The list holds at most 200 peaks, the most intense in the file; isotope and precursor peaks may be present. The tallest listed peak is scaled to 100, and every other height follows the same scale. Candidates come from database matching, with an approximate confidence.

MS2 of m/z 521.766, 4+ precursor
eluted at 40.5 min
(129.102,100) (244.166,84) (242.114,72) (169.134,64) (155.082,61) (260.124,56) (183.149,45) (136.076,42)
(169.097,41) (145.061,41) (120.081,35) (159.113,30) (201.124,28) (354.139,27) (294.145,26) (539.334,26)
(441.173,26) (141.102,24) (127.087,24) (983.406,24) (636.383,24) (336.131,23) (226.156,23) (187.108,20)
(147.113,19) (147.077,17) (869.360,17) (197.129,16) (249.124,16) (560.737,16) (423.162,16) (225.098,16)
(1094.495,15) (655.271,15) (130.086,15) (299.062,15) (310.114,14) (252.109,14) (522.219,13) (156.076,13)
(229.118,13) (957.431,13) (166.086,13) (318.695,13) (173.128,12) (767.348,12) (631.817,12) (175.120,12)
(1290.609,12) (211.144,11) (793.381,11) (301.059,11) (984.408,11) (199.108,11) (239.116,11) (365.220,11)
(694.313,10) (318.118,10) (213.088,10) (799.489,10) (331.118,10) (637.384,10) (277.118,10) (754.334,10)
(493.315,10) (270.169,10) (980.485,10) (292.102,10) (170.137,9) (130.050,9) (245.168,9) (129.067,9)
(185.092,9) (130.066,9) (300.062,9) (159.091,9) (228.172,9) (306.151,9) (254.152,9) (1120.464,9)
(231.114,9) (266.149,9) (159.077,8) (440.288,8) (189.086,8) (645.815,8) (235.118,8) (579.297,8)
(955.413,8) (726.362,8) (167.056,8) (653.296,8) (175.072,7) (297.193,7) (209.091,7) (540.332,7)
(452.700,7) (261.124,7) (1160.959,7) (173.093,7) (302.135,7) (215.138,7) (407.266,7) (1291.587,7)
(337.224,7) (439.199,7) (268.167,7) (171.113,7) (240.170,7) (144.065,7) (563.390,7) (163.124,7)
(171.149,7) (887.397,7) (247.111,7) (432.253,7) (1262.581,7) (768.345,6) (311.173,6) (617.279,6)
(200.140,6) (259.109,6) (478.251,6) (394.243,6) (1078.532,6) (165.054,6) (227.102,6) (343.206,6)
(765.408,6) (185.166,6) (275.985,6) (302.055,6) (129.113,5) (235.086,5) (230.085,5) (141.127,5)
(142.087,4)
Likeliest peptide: DTHSVDVDNHIVKPAPVPGS
Match probability: 0.90
Chemical formula: C90H142N26O31 | Share of listed intensity explained: 22% | Measured neutral mass: 2083.035 Da | Residues the ladder does not order: D1-H3, V5-D6, V12-V17, P18-S20
Annotation:
260.124,y3+
354.139,b3+
441.173,b4+
655.271,b6+
754.334,b7+
869.360,b8+
983.406,b9+
1120.464,b10+
560.737,b10++
617.279,b11++
145.061,y2-H2O+
242.114,y3-H2O+
336.131,b3-H2O+
423.162,b4-H2O+
189.086,a2+
955.413,a9+
254.152,VPG internal
266.149,PAP internal
268.167,APV internal
297.193,KPA internal
302.135,SVD internal
365.220,PAPV internal
394.243,KPAP internal
984.408,b9+ isotope

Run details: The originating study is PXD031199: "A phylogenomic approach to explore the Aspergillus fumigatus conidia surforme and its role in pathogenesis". Cleavage enzyme: trypsin. Recorded on Q Exactive HF.